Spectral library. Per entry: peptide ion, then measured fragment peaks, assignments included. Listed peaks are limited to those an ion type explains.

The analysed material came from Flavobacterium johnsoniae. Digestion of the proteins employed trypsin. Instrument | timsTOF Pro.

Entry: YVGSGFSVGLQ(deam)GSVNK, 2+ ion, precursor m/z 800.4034
235.142 [7] [a2+]
270.183 [8] [internal VGL]
320.161 [6] [b3+]
504.282 [23] [y5+]
746.414 [19] [y7+]
779.371 [12] [b8-H2O+]
791.895 [14] [prec-NH3++]
803.429 [58] [y8+]
854.395 [6] [b9+]
902.500 [17] [y9+]
989.531 [36] [y10+]
1193.603 [6] [y12+]
1240.590 [6] [b13+]
1319.666 [11] [y14-H2O+]
1337.671 [100] [y14+]
1436.740 [23] [y15+]
Posterior probability: 98%

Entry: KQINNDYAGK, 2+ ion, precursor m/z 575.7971
257.160 [2] [b2+]
275.171 [3] [y3+]
357.184 [2] [b6++]
370.247 [2] [b3+]
438.233 [1] [y4+]
713.356 [5] [b6+]
764.308 [2] [y7-NH3+]
781.353 [8] [y7+]
859.392 [2] [b7-NH3+]
876.432 [3] [b7+]
894.438 [15] [y8+]
930.424 [1] [b8-NH3+]
947.450 [7] [b8+]
1004.474 [7] [b9+]
1022.475 [7] [y9+]
1150.590 [100] [prec+]
Posterior probability: 99%